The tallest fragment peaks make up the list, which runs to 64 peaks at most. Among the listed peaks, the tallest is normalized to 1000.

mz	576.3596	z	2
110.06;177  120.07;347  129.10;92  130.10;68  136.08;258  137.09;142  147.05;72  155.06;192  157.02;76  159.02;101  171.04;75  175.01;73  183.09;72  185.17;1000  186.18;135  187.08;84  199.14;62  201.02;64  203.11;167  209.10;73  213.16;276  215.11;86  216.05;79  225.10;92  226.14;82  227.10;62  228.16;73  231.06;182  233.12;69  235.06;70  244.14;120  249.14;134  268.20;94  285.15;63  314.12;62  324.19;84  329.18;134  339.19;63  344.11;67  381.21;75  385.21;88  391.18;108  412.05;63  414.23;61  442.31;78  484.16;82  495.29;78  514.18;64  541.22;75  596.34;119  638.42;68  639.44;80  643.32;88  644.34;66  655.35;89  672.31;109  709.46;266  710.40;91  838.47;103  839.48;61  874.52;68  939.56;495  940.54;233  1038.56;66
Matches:
* LVTELTNLIK[+8.0142], 0.99
Mods: a heavy SILAC label on K10 | Precursor mass error: -0.5 ppm | Intensity explained: 41% | Bond coverage: 9 of 9 | Protein: Structural maintenance of chromosomes protein 5 (SMC5, Q8IY18) | Protein positions: 749-758 | Neutral mass: 1150.705 Da | Order not fixed by the main ion series: none
Ions assigned:
ion	m/z
y1	155.06
a2	185.17
b2	213.16
y2	268.20
b3	314.12
y3	381.21
y4	495.29
y5	596.34
b6-H2O	639.44
y6	709.46
y6 13C	710.40
y7	838.47
y7 13C	839.48
y8	939.56
y8 13C	940.54
y9	1038.56

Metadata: Taxonomy: Homo sapiens. Note that the instrument was Orbitrap Fusion. Expect fragment mass errors of up to 0.5 m/z.